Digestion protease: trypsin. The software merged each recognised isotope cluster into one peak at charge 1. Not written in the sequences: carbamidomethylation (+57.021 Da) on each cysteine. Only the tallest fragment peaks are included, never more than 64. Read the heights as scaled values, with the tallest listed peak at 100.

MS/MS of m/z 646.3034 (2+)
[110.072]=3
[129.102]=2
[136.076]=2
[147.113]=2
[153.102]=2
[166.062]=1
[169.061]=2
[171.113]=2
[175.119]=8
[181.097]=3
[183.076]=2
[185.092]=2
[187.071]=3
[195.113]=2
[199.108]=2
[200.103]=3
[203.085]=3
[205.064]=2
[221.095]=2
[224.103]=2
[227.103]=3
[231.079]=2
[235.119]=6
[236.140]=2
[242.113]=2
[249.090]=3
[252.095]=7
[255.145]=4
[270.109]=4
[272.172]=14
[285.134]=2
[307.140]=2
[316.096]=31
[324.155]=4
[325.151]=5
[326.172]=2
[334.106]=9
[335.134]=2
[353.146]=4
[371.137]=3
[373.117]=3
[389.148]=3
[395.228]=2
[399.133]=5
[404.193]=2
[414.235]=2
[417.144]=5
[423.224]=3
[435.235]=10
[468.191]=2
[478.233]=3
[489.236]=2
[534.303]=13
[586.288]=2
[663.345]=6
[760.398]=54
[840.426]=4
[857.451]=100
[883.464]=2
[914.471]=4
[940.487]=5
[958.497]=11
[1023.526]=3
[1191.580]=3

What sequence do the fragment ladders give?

Charge 2+ and m/z 646.3034 put the neutral mass of the precursor at 1290.592 Da.

y ladder, read from the C-terminal end, beginning with water plus a proton (19.018):
y1 175.119: +156.101 = R
y2 272.172: +97.053 = P
y3 435.235: +163.063 = Y
y4 534.303: +99.068 = V
y5 663.345: +129.042 = E
y6 760.398: +97.053 = P
y7 857.451: +97.053 = P
y8 958.497: +101.046 = T
Delta mass, final y ion to intact peptide (MH+): 333.10 = a gap that may be M(+15.99) + W (this step gives no order)

The b ladder begins at 1.007 (a proton) and is read from the N-terminus:
b ion 187.071: +186.064 = a gap that may be W, or A + D, or E + G (this step gives no order)
b ion 334.106: +147.035 = M(+15.99)

Sequence with mass gaps: [gap 186.064]M[+15.9949]TPPEVYPR.

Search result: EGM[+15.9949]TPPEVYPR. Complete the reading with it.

EG accounts for the 186.064 gap (calc. 186.064).
Total: 1290.591 Da calculated, 1290.592 Da from the precursor.

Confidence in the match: 99%
Fragment annotation:
m/z 136.076: imm. Y
m/z 169.061: b(2)-H2O
m/z 171.113: int TP-CO
m/z 175.119: y(1)
m/z 181.097: int TP-H2O
m/z 187.071: b(2)
m/z 195.113: int PP
m/z 199.108: int TP
m/z 205.064: int GM[+15.9949]
m/z 221.095: int M[+15.9949]T-CO
m/z 227.103: int PE
m/z 231.079: int M[+15.9949]T-H2O
m/z 249.090: int M[+15.9949]T
m/z 255.145: y(2)-NH3
m/z 270.109: b(3)-CH4SO
m/z 272.172: y(2)
m/z 316.096: b(3)-H2O
m/z 324.155: int PPE
m/z 326.172: int PEV
m/z 334.106: b(3)
m/z 417.144: b(4)-H2O
m/z 423.224: int PPEV
m/z 435.235: y(3)
m/z 489.236: int PEVY
m/z 534.303: y(4)
m/z 586.288: int PPEVY
m/z 663.345: y(5)
m/z 760.398: y(6)
m/z 840.426: y(7)-NH3
m/z 857.451: y(7)
m/z 940.487: y(8)-H2O
m/z 958.497: y(8)